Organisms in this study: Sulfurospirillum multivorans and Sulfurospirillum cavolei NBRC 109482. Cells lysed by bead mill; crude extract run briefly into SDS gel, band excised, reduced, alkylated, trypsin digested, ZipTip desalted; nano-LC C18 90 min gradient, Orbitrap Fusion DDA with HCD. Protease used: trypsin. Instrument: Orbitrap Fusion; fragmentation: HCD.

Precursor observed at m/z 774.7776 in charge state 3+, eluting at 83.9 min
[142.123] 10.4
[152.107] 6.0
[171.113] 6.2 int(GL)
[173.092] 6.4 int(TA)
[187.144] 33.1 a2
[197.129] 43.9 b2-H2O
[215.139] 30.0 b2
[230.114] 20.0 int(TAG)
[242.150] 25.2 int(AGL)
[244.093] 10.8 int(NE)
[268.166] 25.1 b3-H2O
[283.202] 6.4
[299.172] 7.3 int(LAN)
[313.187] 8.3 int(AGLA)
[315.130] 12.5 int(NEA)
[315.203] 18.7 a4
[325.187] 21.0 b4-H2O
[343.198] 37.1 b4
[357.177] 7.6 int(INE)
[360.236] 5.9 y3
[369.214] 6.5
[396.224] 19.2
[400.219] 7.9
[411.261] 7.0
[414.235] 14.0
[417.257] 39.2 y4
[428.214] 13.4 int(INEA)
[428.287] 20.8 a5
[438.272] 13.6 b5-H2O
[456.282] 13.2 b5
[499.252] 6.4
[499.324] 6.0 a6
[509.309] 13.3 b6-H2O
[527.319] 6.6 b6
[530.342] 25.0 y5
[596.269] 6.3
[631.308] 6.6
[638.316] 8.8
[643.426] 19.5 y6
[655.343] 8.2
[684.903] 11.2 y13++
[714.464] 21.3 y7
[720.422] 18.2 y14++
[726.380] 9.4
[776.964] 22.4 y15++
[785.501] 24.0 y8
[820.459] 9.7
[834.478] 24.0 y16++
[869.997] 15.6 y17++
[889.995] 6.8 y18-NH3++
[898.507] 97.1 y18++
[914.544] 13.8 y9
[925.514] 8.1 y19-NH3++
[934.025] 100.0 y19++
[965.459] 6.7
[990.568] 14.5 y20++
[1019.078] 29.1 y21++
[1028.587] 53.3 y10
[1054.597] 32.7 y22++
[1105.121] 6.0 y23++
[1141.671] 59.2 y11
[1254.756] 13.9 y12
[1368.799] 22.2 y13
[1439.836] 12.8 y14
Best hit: LTAGLAGADLANIINEAALLGGRK, probability 99%
Modified residues: none
Share of listed intensity explained: 89%
Bonds covered: 21 of 23
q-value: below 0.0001
From protein: ATP-dependent zinc metalloprotease FtsH (ftsH, A0AA86DYV8)
Precursor neutral mass: 2321.311 Da
Order not fixed by the main ion series: G22-K24